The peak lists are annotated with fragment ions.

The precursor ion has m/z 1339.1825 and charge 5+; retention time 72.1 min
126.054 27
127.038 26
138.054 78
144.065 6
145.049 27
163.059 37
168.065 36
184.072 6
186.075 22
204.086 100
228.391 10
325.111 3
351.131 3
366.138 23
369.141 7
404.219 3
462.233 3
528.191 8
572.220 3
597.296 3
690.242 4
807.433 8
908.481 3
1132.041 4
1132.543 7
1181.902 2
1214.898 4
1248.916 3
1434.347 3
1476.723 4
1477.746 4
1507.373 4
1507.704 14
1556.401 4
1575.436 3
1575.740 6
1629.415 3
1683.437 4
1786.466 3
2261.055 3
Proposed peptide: no reliable match

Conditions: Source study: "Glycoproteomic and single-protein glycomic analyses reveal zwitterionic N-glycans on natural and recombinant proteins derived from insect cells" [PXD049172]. Species in the dataset: Spodoptera frugiperda and Trichoplusia ni. Qualitative glycoproteomic survey of the native N-glycoproteome of insect cell lines used for recombinant protein production, looking for non-human glycan features such as phosphorylcholine and glucuronic acid. Whole-cell tryptic digests were enriched for glycopeptides by ion-pairing HILIC, and individual fractions were analysed by LC-MS/MS. These runs are fractions of a single pooled Sf9 sample. Sample details: strain: Sf9; material: whole cell lysate; medium: IPL-41 medium without additives; time: 4 days; extract: tryptic glycopeptides, IP-HILIC enriched; fraction: IP-HILIC fraction 35. The peptides come from proteins digested with trypsin. Note that the instrument was Orbitrap Exploris 480.